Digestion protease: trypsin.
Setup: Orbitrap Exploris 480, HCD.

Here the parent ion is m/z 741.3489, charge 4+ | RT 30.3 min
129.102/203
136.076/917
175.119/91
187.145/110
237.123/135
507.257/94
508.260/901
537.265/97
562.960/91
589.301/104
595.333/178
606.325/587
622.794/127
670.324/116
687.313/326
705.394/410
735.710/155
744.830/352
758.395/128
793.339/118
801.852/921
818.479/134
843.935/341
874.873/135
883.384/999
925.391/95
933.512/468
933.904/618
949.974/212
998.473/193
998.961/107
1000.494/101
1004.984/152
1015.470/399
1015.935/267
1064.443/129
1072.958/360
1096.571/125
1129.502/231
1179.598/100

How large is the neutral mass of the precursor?
By the relation M = (m/z − 1.00728) × 4, M is 2961.366 Da.

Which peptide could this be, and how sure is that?
KYTNVVLDYTYNDENDPNRFYYR, near certain, 99%

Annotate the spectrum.
| m/z | ion |
|---|---|
| 136.08 | immonium Y |
| 175.12 | y1+ |
| 507.26 | b4+ |
| 508.26 | y7++ |
| 589.30 | b5-NH3+ |
| 606.33 | b5+ |
| 622.79 | y9++ |
| 687.31 | y10++ |
| 705.39 | b6+ |
| 744.83 | y11++ |
| 793.34 | y12-NH3++ |
| 801.85 | y12++ |
| 818.48 | b7+ |
| 874.87 | y13-NH3++ |
| 883.38 | y13++ |
| 925.39 | y14-NH3++ |
| 933.51 | b8+ |
| 933.90 | y14++ |
| 1064.44 | y16-NH3++ |
| 1072.96 | y16++ |
| 1096.57 | b9+ |
| 1129.50 | y17++ |
| 1179.60 | b10-H2O+ |

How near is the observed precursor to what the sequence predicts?
The calculated m/z comes out at 741.3465, for an error of +3.2 ppm.

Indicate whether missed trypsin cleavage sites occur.
The count is 2, after K1 and R19.

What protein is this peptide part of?
Peptidase M28 (Celly_3141, F0RE03, Cellulophaga lytica), residues 431 to 453.